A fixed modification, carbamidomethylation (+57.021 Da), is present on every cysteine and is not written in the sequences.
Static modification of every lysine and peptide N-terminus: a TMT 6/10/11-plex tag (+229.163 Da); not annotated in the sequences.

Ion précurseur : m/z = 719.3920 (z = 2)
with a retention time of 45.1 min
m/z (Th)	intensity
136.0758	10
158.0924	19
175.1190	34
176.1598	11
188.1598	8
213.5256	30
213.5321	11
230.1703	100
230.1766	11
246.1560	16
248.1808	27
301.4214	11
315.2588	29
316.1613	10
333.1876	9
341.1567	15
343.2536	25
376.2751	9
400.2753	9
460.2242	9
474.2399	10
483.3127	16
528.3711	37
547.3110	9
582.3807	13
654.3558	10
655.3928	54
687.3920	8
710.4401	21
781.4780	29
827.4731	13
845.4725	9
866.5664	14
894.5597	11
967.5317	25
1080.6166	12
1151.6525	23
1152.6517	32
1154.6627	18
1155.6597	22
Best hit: LGM(+15.99)VQAIM(+15.99)SAR 0.99
Mods: oxidation on M3 and oxidation on M8; Calculated monoisotopic mass: 1436.7682 Da; Precursor mass error: +0.8 ppm; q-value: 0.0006; From protein: Laminin subunit beta-2 (Lamb2, Q61292); Location: 1239-1249; Order taken from the database: V4-A6, I7-M8
Assignments:
158.0924 y1-NH3
175.1190 y1
230.1703 tag ion
246.1560 y2
315.2588 a1
316.1613 y3-NH3
333.1876 y3
343.2536 b1
400.2753 b2
460.2242 internal QAIM(+15.99)
483.3127 b3-CH4SO
547.3110 b3
582.3807 b4-CH4SO
687.3920 precursor-CH4SO 2+
710.4401 b5-CH4SO
781.4780 b6-CH4SO
827.4731 y8-CH4SO
845.4725 b6
894.5597 b7-CH4SO

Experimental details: Species: Mus musculus. Recorded for this sample: run type: fraction series; material: hippocampus; time: 12 months of age; extract: RIPA-insoluble fraction (8 M urea, 2% SDS); tmt mix: wild type and N40K transgenic; fraction: 28. The digesting enzyme was trypsin. Acquisition details: instrument Q Exactive HF, fragmentation HCD.